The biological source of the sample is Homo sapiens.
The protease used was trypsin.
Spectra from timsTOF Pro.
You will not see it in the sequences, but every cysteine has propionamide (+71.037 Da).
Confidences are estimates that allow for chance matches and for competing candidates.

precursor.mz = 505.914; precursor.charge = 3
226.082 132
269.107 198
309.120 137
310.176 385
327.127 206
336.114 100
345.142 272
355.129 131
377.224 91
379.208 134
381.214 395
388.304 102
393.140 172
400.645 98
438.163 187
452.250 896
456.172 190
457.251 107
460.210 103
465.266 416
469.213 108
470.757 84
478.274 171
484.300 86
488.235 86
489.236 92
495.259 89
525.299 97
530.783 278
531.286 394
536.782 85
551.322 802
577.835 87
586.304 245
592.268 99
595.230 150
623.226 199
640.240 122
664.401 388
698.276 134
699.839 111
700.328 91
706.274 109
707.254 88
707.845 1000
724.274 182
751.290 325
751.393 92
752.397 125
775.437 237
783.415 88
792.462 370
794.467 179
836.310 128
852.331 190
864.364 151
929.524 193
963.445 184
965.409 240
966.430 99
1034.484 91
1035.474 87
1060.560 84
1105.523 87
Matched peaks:
310.18,y2 +YK
381.21,y3 +A
452.25,y4 +A
551.32,y5 +V
664.40,y6 +L
792.46,y7 +Q
929.52,y8 +H
465.27,y8++
1060.56,y9 +M
530.78,y9++
586.30,y10++ +Q[Ammonia-loss]
707.85,y12++ +NE
345.14,b3 +TNE
456.17,b4 +Q[Ammonia-loss]
724.27,b6 +MH
852.33,b7 +Q
965.41,b8 +L
775.44,y7-NH3
327.13,b3-H2O
438.16,b4-H2O
707.25,b6-NH3
269.11,int(MH)
379.21,int(HQL)
Possible sequences:
- TNEQ[Ammonia-loss]MHQLVAAYK (prob. 0.90)
Molecular formula: C66H102N18O21S | Calculated monoisotopic mass: 1514.7188 Da | Explained intensity: 59% | Species: Homo sapiens | Observed mass: 1514.720 Da